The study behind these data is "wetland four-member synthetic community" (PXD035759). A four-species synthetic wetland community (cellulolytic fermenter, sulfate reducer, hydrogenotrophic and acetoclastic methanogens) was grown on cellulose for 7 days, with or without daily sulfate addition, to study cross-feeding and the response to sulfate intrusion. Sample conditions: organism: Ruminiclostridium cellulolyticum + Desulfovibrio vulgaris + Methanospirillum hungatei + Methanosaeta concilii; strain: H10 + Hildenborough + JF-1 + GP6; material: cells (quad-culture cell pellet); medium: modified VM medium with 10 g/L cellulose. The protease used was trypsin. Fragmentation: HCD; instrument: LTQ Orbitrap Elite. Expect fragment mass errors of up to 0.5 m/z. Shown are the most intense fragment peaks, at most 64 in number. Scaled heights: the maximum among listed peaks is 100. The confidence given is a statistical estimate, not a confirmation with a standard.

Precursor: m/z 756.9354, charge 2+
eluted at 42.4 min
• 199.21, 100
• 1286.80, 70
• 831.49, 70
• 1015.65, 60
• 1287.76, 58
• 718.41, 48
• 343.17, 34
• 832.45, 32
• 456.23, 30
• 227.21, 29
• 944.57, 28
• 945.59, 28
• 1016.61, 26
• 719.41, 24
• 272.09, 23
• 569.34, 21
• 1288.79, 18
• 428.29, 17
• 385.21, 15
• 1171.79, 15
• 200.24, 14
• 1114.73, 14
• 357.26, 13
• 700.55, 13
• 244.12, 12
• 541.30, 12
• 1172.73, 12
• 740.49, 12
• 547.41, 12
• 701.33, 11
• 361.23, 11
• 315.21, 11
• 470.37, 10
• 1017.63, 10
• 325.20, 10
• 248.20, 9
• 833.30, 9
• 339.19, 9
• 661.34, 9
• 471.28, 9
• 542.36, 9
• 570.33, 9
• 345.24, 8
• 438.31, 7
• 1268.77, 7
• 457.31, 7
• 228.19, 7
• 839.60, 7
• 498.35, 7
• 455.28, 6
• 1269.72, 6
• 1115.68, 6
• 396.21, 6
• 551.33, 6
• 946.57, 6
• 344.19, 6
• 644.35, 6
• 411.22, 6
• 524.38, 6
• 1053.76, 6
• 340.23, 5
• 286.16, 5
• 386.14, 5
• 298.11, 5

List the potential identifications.
IIDGVAILGNGELTK
How sure: 0.99

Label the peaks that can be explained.
199.21 a2
1286.80 y13
831.49 y8
1015.65 y10
1287.76 y13 iso1
718.41 y7
832.45 y8 iso1
227.21 b2
944.57 y9
1016.61 y10 iso1
719.41 y7 iso1
569.34 b6
1171.79 y12
1114.73 y11
700.55 y14²⁺
541.30 a6
1172.73 y12 iso1
547.41 y5
361.23 y3
470.37 a5
325.20 b3-NH3
248.20 y2
661.34 y6
570.33 b6 iso1
1268.77 y13-H2O
498.35 b5
1115.68 y11 iso1
551.33 b6-H2O
644.35 y6-NH3

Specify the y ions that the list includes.
y2, y3, y5, y6, y7, y8, y9, y10, y11, y12, y13 and y14.